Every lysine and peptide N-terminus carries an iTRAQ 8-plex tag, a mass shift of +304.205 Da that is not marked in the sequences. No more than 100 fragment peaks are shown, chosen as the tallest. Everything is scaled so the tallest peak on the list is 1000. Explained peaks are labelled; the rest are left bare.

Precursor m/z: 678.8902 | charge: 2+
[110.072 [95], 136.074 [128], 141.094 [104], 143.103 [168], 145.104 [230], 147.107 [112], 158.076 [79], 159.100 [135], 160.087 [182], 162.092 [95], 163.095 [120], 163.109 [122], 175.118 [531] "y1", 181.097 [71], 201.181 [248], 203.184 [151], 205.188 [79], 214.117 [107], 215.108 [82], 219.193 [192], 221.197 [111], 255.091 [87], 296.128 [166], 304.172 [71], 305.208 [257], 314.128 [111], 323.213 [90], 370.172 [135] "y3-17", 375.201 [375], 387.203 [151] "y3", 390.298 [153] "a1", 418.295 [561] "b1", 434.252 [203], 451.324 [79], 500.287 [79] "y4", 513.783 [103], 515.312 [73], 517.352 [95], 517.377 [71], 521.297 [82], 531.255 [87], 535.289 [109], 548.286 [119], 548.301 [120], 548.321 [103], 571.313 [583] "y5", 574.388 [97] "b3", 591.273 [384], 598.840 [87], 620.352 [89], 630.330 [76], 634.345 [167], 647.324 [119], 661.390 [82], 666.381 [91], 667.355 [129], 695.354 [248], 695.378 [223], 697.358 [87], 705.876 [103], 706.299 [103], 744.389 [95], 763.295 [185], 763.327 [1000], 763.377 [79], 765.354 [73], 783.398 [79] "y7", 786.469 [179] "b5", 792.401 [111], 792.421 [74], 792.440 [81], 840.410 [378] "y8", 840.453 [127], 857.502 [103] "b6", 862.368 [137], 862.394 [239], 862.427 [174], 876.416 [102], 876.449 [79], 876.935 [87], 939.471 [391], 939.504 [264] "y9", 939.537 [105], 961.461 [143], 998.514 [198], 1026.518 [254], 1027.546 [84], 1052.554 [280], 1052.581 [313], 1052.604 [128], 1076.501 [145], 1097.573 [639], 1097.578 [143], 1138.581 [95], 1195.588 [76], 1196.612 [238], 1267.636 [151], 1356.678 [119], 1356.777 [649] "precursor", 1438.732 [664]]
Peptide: IVGPDALPDR (0.99)
Modified residues: only the fixed ones
Formula: C53[13C]7H101N16[15N]O18
Precursor mass error: -4.2 ppm
Share of listed intensity explained: 22%
Cleavages seen: 7 of 9
Source protein: A-type ATP synthase subunit A (atpA, A0A097QSG0)
Residues: 475-484
Residues the ladder does not order: P4-D5, P8-D9
Further peaks fit a co-eluting peptide: ENFPPHAVAGNPTDVVGDTDAER/4 at m/z 678.83, with y3 375.201, b2 548.301, y5 591.273, y6 706.299, b4 792.421, y8 862.394, y9 961.461, b7 1097.573, b11 1438.732

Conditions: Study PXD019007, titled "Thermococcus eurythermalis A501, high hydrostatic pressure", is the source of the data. Material from Thermococcus eurythermalis was analysed. The sample: strain: A501; material: cells; medium: Thermococcales rich medium; genome: CP008887-CP008888. Proteins were cut into peptides with trypsin. The data come from TripleTOF 5600.